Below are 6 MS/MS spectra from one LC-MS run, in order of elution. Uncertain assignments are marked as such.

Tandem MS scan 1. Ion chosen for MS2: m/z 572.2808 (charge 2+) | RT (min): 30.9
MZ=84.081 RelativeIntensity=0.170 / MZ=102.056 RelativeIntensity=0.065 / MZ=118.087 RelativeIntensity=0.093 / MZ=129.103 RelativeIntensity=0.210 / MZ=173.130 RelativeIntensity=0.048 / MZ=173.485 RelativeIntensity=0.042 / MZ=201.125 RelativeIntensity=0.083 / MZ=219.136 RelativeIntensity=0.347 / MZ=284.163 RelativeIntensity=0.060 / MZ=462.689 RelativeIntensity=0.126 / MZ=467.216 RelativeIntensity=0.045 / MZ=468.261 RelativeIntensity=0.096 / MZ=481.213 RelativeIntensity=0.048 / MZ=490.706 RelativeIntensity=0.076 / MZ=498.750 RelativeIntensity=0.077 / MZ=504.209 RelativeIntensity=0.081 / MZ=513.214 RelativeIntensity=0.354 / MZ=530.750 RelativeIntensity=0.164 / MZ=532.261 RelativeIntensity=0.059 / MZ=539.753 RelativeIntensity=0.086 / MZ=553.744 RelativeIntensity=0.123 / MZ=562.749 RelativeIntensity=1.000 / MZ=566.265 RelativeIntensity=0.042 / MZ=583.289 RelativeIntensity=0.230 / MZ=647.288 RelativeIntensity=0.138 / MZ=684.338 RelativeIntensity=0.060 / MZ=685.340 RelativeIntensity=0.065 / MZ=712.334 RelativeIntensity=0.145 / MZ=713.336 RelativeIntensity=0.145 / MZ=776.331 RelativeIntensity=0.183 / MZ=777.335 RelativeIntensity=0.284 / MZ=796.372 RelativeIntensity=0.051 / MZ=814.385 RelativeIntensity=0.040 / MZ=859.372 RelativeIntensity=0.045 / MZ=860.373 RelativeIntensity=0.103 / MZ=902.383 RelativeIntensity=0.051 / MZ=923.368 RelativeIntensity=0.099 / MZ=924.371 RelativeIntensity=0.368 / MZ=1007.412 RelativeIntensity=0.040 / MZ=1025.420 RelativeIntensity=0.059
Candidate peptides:
  KIM(ox)ESFKNM (possible)
  GGPPGLETSESL (unlikely)
  KIMESFKNM(ox) (unlikely)
Fragment annotation (best match): [(902.38, "y7"), (84.08, "imm. K-17"), (102.06, "imm. E")]

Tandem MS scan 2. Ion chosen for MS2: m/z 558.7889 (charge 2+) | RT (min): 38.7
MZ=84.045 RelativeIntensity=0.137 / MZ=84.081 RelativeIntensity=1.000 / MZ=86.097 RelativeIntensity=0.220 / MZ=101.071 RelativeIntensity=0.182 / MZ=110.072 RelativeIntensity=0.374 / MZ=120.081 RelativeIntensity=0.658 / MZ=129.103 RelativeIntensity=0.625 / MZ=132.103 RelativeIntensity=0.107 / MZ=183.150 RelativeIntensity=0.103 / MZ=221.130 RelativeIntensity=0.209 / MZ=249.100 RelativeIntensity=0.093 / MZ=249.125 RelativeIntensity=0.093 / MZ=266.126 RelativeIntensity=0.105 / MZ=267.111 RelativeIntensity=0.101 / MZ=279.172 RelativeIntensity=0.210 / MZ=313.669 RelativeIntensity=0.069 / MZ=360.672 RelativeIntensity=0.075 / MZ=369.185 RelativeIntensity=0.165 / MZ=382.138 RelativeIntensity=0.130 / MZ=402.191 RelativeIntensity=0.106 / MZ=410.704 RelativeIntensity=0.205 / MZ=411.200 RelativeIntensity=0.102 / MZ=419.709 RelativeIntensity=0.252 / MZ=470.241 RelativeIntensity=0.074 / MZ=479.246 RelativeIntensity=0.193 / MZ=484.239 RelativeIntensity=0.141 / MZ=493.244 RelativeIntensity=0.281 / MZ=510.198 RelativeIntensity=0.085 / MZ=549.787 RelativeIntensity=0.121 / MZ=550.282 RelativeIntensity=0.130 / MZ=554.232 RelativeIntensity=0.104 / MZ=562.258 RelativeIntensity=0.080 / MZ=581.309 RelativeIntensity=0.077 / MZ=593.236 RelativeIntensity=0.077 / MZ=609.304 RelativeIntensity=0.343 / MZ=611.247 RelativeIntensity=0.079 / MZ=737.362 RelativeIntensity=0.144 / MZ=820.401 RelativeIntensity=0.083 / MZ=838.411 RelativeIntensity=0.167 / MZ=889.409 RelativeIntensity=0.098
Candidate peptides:
  KVDEHQTFL (confident)
Modified residues: none | Formula: C50H77N13O16 | Calculated monoisotopic mass: 1115.5611 Da | Mass error: +1.9 ppm | Matched intensity: 80% | Cleavages seen: 5 of 8 | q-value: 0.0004 | Organism: Homo sapiens | Residues the ladder does not order: K1-V2, D3-H5
Fragment annotation: [(132.10, "y1"), (279.17, "y2"), (889.41, "y7"), (609.30, "b5"), (737.36, "b6"), (369.19, "b6^2"), (838.41, "b7"), (419.71, "b7^2"), (493.24, "b8^2"), (360.67, "b6-17^2"), (820.40, "b7-18"), (410.70, "b7-18^2"), (411.20, "b7-17^2"), (484.24, "b8-18^2"), (581.31, "a5"), (549.79, "p-18^2"), (550.28, "p-17^2"), (221.13, "internal TF-28"), (249.10, "internal EH-18"), (249.13, "internal TF"), (266.13, "internal HQ"), (267.11, "internal EH"), (382.14, "internal DEH"), (510.20, "internal DEHQ"), (84.05, "imm. E-18"), (84.08, "imm. K-17"), (86.10, "imm. L/I"), (101.07, "imm. Q"), (110.07, "imm. H"), (120.08, "imm. F")]

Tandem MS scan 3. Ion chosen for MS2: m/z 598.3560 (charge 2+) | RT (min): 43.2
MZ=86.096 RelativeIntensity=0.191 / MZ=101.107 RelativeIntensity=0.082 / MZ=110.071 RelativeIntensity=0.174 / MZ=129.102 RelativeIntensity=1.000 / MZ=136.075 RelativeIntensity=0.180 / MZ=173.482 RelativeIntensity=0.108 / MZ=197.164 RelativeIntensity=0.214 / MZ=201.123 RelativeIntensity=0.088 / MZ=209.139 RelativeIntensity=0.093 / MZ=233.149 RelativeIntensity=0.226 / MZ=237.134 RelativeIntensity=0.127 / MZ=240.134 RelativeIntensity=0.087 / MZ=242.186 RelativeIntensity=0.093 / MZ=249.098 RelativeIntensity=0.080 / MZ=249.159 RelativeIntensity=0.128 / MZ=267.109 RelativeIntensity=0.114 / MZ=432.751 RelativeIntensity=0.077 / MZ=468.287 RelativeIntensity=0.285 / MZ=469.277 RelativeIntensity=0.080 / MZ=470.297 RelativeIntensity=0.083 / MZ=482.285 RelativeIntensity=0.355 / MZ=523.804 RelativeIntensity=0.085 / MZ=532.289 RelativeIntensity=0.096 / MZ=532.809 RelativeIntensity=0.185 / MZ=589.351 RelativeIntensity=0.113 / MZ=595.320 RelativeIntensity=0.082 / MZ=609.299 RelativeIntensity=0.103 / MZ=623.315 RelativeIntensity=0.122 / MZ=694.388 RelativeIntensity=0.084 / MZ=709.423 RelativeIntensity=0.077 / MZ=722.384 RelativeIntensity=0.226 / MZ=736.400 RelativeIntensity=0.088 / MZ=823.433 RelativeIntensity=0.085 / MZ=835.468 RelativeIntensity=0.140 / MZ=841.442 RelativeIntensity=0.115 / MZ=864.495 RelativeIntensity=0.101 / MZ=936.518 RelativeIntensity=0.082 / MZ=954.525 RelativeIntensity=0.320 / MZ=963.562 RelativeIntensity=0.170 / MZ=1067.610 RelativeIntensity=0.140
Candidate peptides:
  KLLDKEHVTL (confident)
Modified residues: none | Formula: C54H94N14O16 | Calculated monoisotopic mass: 1194.6972 Da | Mass error: +0.2 ppm | Matched intensity: 53% | Cleavages seen: 8 of 9 | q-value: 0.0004 | Organism: Homo sapiens | Residues the ladder does not order: K5-E6
Fragment annotation: [(233.15, "y2"), (469.28, "y4"), (841.44, "y7"), (954.53, "y8"), (1067.61, "y9"), (242.19, "b2"), (470.30, "b4"), (864.50, "b7"), (432.75, "b7^2"), (963.56, "b8"), (482.29, "b8^2"), (532.81, "b9^2"), (823.43, "y7-18"), (936.52, "y8-18"), (709.42, "b6-18"), (523.80, "b9-18^2"), (101.11, "a1"), (589.35, "p-18^2"), (201.12, "internal VT"), (209.14, "internal HV-28"), (237.13, "internal HV"), (249.10, "internal EH-18"), (267.11, "internal EH"), (86.10, "imm. L/I"), (110.07, "imm. H")]

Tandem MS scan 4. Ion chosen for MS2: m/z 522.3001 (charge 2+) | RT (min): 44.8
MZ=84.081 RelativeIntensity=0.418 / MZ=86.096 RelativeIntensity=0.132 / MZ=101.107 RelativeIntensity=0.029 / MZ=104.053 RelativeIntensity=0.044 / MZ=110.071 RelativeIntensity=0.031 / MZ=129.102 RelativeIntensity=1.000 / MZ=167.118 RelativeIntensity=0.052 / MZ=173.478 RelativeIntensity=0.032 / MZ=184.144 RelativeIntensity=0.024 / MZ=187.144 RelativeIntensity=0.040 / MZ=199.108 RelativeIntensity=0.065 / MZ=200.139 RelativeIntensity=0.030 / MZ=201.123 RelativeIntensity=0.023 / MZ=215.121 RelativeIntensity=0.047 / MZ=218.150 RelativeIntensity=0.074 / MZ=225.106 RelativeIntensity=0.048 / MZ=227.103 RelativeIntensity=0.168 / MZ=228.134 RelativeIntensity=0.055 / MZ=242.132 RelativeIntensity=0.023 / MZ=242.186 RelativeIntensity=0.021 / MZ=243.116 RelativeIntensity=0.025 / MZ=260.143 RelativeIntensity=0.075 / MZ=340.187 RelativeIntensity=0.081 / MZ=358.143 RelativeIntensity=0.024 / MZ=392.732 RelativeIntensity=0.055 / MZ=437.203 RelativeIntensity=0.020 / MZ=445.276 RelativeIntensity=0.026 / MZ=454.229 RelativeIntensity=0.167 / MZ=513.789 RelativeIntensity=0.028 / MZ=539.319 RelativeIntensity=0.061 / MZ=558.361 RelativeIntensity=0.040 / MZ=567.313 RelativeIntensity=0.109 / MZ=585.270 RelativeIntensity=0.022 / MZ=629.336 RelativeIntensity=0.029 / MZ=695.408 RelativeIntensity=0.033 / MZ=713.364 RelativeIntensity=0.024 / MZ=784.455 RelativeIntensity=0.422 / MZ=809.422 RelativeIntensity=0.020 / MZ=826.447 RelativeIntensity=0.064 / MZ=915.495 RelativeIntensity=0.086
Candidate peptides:
  KMPEINIKA (confident)
Modified residues: none | Formula: C46H82N12O13S | Calculated monoisotopic mass: 1042.5845 Da | Mass error: +1.1 ppm | Matched intensity: 54% | Cleavages seen: 6 of 8 | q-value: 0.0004 | Organism: Homo sapiens | Residues the ladder does not order: P3-E4, K8-A9
Fragment annotation: [(218.15, "y2"), (445.28, "y4"), (558.36, "y5"), (784.46, "y7"), (392.73, "y7^2"), (915.50, "y8"), (260.14, "b2"), (713.36, "b6"), (826.45, "b7"), (200.14, "y2-18"), (201.12, "y2-17"), (242.13, "b2-18"), (243.12, "b2-17"), (809.42, "b7-17"), (101.11, "a1"), (513.79, "p-17^2"), (340.19, "internal PEI"), (358.14, "internal MPE"), (454.23, "internal PEIN"), (567.31, "internal PEINI"), (695.41, "internal PEINIK"), (84.08, "imm. K-17"), (86.10, "imm. L/I"), (104.05, "imm. M")]

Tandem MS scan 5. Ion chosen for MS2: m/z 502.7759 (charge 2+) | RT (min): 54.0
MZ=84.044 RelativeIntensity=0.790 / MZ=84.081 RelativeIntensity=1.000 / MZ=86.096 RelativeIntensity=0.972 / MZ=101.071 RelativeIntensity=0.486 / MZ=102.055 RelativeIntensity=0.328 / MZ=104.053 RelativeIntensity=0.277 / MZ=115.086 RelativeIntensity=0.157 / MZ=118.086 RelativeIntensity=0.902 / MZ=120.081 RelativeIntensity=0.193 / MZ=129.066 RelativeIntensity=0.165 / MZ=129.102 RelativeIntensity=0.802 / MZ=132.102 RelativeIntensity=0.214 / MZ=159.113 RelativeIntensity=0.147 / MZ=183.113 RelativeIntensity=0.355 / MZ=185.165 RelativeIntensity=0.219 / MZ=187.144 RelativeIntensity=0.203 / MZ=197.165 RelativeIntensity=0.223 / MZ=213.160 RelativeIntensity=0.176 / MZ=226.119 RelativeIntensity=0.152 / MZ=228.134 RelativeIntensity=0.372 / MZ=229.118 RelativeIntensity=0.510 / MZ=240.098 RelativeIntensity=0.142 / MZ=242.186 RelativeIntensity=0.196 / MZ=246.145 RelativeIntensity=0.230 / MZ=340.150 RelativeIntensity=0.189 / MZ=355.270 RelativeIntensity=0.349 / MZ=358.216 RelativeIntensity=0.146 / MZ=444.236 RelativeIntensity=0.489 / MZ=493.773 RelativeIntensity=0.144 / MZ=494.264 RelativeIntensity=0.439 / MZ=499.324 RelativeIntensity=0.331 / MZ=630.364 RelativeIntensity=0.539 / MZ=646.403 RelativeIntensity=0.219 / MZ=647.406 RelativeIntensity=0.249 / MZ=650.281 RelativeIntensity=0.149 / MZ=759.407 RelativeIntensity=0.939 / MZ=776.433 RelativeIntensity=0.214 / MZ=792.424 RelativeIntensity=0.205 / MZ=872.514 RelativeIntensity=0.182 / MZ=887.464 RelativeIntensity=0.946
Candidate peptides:
  KLLGSMEQV (confident)
Modified residues: none | Formula: C43H77N11O14S | Calculated monoisotopic mass: 1003.5372 Da | Mass error: +0.0 ppm | Matched intensity: 70% | Cleavages seen: 6 of 8 | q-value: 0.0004 | Organism: Homo sapiens | Residues the ladder does not order: K1-L2, G4-S5
Fragment annotation: [(118.09, "y1"), (246.15, "y2"), (650.28, "y6"), (242.19, "b2"), (355.27, "b3"), (499.32, "b5"), (630.36, "b6"), (759.41, "b7"), (887.46, "b8"), (444.24, "b8^2"), (228.13, "y2-18"), (229.12, "y2-17"), (493.77, "p-18^2"), (494.26, "p-17^2"), (84.04, "imm. E-18"), (84.08, "imm. K-17"), (86.10, "imm. L/I"), (101.07, "imm. Q"), (102.06, "imm. E"), (104.05, "imm. M")]

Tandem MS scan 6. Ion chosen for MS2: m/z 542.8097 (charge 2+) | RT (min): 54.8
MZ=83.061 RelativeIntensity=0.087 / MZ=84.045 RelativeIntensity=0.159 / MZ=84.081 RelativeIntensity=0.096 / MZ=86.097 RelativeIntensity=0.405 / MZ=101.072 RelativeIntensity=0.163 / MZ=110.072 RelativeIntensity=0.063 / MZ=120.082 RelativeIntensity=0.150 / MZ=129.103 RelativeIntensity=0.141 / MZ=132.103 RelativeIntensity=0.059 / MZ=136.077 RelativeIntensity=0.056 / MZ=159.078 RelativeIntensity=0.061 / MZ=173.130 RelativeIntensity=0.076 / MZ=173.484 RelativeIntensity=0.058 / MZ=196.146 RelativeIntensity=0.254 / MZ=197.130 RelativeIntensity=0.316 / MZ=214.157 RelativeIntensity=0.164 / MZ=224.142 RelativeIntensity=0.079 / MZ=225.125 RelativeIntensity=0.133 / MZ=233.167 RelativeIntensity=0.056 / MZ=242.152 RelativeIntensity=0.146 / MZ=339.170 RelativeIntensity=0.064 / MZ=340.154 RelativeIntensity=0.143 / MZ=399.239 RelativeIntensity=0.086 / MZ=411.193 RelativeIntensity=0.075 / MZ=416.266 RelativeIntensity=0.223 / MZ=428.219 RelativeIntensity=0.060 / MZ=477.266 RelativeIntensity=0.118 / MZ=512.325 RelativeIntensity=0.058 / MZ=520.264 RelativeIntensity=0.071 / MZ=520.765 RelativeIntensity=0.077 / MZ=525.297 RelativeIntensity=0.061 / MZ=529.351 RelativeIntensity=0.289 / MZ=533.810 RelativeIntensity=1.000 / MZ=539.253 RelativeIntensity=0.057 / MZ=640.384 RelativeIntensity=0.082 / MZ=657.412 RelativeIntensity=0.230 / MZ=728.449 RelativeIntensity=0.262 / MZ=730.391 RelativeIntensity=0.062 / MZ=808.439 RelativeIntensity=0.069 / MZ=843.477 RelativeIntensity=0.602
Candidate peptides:
  QLDAQLRQL (confident)
Modified residues: none | Formula: C46H81N15O15 | Calculated monoisotopic mass: 1083.6037 Da | Mass error: +1.1 ppm | Matched intensity: 74% | Cleavages seen: 6 of 8 | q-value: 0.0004 | Organism: Homo sapiens | Residues the ladder does not order: Q1-L2, R7-Q8
Fragment annotation: [(132.10, "y1"), (416.27, "y3"), (529.35, "y4"), (657.41, "y5"), (728.45, "y6"), (843.48, "y7"), (242.15, "b2"), (428.22, "b4"), (477.27, "b8^2"), (399.24, "y3-17"), (512.33, "y4-17"), (640.38, "y5-17"), (224.14, "b2-18"), (225.13, "b2-17"), (339.17, "b3-18"), (340.15, "b3-17"), (411.19, "b4-17"), (539.25, "b5-17"), (808.44, "b7-17"), (101.07, "a1"), (214.16, "a2"), (533.81, "p-18^2"), (84.05, "imm. Q-17"), (86.10, "imm. L/I")]

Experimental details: Source organism: Homo sapiens. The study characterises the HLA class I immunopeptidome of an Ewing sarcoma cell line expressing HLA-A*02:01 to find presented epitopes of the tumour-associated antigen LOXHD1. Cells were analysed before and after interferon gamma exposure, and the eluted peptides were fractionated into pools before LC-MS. Conditions of this sample: run type: fraction series; strain: SK-N-MC expressing HLA-A*02:01; material: cells; health: Ewing sarcoma; treatment: interferon gamma; dose: 100 IU/mL; time: 24 h; extract: HLA class I peptides (bb7.2 immunoprecipitation); fraction: 8. The peptides went into the measurement without being digested by a protease. Spectra were acquired by HCD fragmentation; the instrument was Orbitrap Fusion.